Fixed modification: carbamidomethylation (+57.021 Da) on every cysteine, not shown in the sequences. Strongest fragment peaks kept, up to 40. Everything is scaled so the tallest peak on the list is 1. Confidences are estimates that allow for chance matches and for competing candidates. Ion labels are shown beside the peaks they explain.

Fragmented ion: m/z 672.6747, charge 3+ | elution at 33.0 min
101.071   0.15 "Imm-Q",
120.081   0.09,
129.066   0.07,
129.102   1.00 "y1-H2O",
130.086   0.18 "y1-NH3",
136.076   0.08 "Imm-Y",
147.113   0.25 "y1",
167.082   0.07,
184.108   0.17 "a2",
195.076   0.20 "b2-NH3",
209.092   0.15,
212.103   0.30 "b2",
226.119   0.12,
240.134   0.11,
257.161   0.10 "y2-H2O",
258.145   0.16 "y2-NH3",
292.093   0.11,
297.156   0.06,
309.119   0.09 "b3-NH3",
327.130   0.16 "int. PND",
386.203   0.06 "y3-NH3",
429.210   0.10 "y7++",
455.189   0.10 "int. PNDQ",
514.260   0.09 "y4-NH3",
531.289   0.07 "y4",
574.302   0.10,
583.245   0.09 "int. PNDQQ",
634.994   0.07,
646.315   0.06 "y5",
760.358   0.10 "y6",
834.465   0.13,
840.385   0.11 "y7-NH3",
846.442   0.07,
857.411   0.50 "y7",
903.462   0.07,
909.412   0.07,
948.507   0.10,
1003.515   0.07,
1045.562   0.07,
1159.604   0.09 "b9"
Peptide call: NPNYIRCIKPNDQQQK [0.90]
Molecular formula: C85H138N28O27S
Calculated mass: 2015.0007 Da
Protein: Unconventional myosin-Ia (Myo1a, O88329)
Protein positions: 582-597
Taxon: Mus musculus
Measured neutral mass: 2015.002 Da
Order taken from the database: N1-P2, N3-K9

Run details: The biological source of the sample is Mus musculus. Recorded for this sample: fraction: SAX fraction pH 11. The peptides come from proteins digested with trypsin. How were the ions fragmented? By HCD.